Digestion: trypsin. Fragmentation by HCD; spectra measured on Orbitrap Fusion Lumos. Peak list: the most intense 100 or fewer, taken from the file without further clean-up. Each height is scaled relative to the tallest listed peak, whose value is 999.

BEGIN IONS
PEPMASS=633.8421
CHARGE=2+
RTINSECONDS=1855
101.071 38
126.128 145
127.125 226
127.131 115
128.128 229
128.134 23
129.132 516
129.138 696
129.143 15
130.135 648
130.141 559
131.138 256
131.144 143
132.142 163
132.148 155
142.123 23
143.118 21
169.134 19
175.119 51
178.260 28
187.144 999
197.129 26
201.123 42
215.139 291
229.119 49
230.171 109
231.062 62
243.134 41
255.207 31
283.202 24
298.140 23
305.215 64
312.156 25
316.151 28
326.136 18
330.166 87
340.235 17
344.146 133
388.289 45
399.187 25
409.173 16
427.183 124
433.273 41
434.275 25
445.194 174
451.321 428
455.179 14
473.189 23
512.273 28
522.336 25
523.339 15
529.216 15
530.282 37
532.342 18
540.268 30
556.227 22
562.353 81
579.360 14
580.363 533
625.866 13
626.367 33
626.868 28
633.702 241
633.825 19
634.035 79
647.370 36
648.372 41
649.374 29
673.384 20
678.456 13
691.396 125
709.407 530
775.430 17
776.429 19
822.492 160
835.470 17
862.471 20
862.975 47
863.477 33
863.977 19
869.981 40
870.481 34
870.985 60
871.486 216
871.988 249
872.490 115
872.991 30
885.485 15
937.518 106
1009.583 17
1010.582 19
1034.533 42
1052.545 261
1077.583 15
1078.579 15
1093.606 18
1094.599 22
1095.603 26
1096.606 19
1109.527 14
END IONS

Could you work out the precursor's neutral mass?
1265.670 Da, the result of (m/z minus 1.00728) times 2.

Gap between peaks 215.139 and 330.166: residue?
Gap 115.027: aspartate (D), residue mass 115.027.

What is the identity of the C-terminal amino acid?
K, lysine.

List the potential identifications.
TIDDLEEK[TMTpro]
Reliability: 0.99
Close rivals: none close

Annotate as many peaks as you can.
126.128 reporter ion, 127.125 reporter ion, 127.131 reporter ion, 128.128 reporter ion, 128.134 reporter ion, 129.132 reporter ion, 129.138 reporter ion, 129.143 reporter ion, 130.135 reporter ion, 130.141 reporter ion, 131.138 reporter ion, 131.144 reporter ion, 132.142 reporter ion, 132.148 reporter ion, 187.144 a2, 197.129 b2-H2O, 201.123 internal-ID-CO, 215.139 b2, 229.119 internal-ID, 231.062 internal-DD, 243.134 internal-LE, 305.215 cleaved tag, 312.156 b3-H2O, 330.166 b3, 344.146 internal-IDD, 427.183 b4-H2O, 445.194 b4, 451.321 y1, 473.189 internal-DDLE, 540.268 b5-H2O, 562.353 y2-H2O, 580.363 y2, 691.396 y3-H2O, 709.407 y3, 822.492 y4, 937.518 y5, 1034.533 y6-H2O, 1052.545 y6